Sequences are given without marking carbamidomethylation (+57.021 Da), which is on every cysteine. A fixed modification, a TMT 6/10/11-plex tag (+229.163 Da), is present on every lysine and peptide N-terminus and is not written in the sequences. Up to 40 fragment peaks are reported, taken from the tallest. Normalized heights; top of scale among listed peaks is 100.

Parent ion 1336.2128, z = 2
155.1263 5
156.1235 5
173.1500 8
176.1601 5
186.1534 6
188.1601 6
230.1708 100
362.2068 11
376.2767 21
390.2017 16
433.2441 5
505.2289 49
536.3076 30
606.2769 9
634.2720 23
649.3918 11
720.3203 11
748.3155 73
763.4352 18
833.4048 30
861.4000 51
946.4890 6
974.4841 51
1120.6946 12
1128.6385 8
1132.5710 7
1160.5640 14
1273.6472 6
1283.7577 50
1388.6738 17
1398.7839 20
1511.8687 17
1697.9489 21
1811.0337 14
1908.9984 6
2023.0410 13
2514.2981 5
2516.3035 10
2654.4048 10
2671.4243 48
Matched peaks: cleaved tag 230.17, b4 748.32, b6 974.48, b5 861.40, y6 1283.76, b2 505.23, p 2671.42, y2 536.31, a5 833.40, b3 634.27, y9 1697.95, y1 376.28, y7 1398.78, y4 763.44, b9 1388.67, y8 1511.87, b1 390.20, y10 1811.03, b7 1160.56, b12 2023.04, y5 1120.69, a4 720.32, a1 362.21, y3 649.39, a3 606.28, a7 1132.57, b11 1909.00, b11-NH3++ 946.49, b8 1273.65
Sequence: CDENILWLDYKNICK [near certain, 99%]
Modified residues: only the fixed ones | Chemical formula: C111[13C]12H194N25[15N]3O33S2 | Theoretical neutral mass: 2670.4118 Da | Precursor mass error: -0.3 ppm | Backbone bonds with an ion: 14 of 14 | Taxon: Homo sapiens | Neutral mass: 2670.411 Da

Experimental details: organism=Homo sapiens. Recorded for this sample: strain: iPSC line with NKX2-1 GFP and SFTPC tdTomato reporters; material: iPSC-derived alveolar epithelial type 2 cells; genotype: doxycycline-inducible KRAS G12D in AAVS1; extract: whole proteome; tmt mix: doxycycline vs vehicle. Proteolysis was carried out with trypsin. Acquisition instrument: Q Exactive HF-X. Fragment m/z values are singly charged equivalents where a charge could be assigned, and as recorded otherwise.